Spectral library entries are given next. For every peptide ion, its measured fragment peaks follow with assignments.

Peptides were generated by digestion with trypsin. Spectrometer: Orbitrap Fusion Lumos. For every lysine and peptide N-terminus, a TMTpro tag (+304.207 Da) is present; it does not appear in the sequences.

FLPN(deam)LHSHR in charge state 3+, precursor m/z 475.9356
110.071|18 [imm(H)]
167.055|21
175.119|22 [y1]
213.086|11 [internal PN(deam)]
221.084|14
225.043|34
226.818|14
239.094|40
259.633|7 [y4-H2O^2]
268.638|24 [y4^2]
281.051|5
295.103|28
299.061|41
305.213|16 [intact tag]
312.177|9 [y2]
313.114|9
325.179|15 [y5^2]
355.069|7
362.236|10
369.121|27
382.183|4 [y3-NH3]
399.209|51 [y3]
424.287|24 [a1]
431.219|8 [y7^2]
448.328|7
451.320|13
452.283|100 [b1]
518.259|2 [y4-H2O]
519.241|6 [y4-NH3]
536.268|36 [y4]
537.372|12 [a2]
563.354|3
565.366|48 [b2]
580.382|2
632.322|2 [y5-NH3]
649.353|30 [y5]
672.442|3
673.449|3
680.431|3
681.430|4
687.327|2
743.480|2
745.258|2
746.371|3 [y6-H2O]
747.351|7 [y6-NH3]
764.378|32 [y6]
777.445|23 [b4]
790.434|2
808.752|2
843.420|6 [y7-H2O]
844.412|3 [y7-NH3]
861.432|26 [y7]
862.534|3 [a5]
882.339|2
890.532|6 [b5]
974.511|2 [y8]
1120.324|2
Probability correct: 99%